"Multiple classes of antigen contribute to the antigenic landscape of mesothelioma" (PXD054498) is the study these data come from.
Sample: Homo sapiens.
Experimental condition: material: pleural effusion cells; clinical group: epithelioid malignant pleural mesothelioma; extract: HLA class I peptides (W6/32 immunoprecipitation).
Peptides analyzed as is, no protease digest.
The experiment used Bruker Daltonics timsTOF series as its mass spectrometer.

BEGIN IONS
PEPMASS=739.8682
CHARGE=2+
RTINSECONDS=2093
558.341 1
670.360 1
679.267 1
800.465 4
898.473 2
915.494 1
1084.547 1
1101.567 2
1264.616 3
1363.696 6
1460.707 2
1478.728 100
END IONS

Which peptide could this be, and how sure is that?
DVYWDIEGAVRR
Probability: 99%

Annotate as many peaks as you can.
mz,ion
558.341,y5
670.360,y6-NH3
679.267,b5
800.465,y7
898.473,y8-NH3
915.494,y8
1084.547,y9-NH3
1101.567,y9
1363.696,y11
1478.728,prec

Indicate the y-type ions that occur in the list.
y5, y7, y8, y9 and y11.